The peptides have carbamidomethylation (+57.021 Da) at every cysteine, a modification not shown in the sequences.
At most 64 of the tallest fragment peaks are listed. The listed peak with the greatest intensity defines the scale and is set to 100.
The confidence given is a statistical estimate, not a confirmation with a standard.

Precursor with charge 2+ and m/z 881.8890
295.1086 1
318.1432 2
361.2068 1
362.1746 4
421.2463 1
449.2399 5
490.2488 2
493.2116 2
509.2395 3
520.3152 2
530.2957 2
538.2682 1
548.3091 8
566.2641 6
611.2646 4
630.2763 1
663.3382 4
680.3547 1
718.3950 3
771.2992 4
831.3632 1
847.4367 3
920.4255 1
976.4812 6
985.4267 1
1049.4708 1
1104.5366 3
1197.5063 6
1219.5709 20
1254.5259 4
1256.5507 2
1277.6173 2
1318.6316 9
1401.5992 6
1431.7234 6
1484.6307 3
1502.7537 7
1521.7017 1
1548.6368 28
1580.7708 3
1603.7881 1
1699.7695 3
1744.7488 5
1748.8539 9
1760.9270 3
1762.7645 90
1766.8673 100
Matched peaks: [(362.1746, "b(3)"), (493.2116, "y(7)++"), (509.2395, "b(4)"), (538.2682, "a(5)"), (566.2641, "b(5)"), (611.2646, "y(5)"), (771.2992, "y(6)"), (831.3632, "y(13)++"), (985.4267, "y(7)"), (1197.5063, "y(9)"), (1254.5259, "y(10)"), (1401.5992, "y(11)"), (1484.6307, "y(12)-CH4SO"), (1548.6368, "y(12)"), (1762.7645, "precursor")]
Match: TIM[Oxidation]FGPDK[hydroxyisobutyryl]CGEDYK
How sure: fairly high
PTMs: oxidation on M3 and hydroxyisobutyrylation on K8 | Chemical formula: C76H115N17O27S2 | Calculated monoisotopic mass: 1761.7590 Da | Error: +2.5 ppm | Share of listed intensity explained: 43% | Bonds covered: 8 of 13 | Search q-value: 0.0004 | Specificity: one end was not made by the enzyme | Residues the ladder does not order: P6-D7, G10-K14

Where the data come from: Sample origin: Mus musculus. The sample: material: kidney. Protease: trypsin. Analysis was carried out on timsTOF Pro. The software merged each recognised isotope cluster into one peak at charge 1.